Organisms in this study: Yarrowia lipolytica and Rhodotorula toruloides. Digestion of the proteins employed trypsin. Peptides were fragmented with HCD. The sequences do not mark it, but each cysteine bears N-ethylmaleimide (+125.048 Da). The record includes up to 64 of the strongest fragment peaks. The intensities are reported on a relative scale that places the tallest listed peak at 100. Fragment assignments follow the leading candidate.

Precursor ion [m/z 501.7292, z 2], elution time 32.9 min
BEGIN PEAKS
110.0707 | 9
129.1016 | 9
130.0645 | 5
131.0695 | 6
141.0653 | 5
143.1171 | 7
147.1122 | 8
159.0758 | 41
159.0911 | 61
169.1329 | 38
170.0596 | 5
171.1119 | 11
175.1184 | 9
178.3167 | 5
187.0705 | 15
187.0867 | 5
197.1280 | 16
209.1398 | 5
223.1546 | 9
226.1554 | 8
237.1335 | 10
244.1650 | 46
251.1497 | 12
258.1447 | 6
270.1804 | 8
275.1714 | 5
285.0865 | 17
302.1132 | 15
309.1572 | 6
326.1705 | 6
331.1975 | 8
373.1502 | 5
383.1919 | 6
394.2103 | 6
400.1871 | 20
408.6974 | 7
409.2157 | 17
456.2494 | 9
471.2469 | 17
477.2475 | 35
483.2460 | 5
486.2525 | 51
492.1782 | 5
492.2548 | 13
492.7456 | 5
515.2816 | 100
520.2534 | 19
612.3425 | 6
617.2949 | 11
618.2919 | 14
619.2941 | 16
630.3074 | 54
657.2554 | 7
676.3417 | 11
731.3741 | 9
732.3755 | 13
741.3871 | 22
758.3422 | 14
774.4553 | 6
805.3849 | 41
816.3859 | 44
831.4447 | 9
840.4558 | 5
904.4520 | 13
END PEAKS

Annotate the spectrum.
m/z 147.1122: y1 +K
m/z 244.1650: y2 +P
m/z 331.1975: y3 +S
m/z 515.2816: y5 +PS
m/z 258.1447: y5 2+
m/z 630.3074: y6 +D
m/z 816.3859: y7 +W
m/z 408.6974: y7 2+
m/z 187.0705: b2 +DA
m/z 373.1502: b3 +W
m/z 129.1016: y1-H2O
m/z 226.1554: y2-H2O
m/z 400.1871: y7-NH3 2+
m/z 159.0758: a2
m/z 302.1132: internal-WD
m/z 159.0911: W immonium

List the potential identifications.
DAWDPSSPK
ID confidence: 99%
Other possibilities: n/a

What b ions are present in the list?
b2 and b3.

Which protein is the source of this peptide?
RHTO0S08e09142g1_1 (RHTO0S_08e09142g, A0A061B7Y9, Rhodotorula toruloides), residues 251 to 259; number of other genes with the same peptide: 2.

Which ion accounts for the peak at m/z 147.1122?
m/z: 147.1122 | Ion: y1 | Description: the last residue (K), charge 1+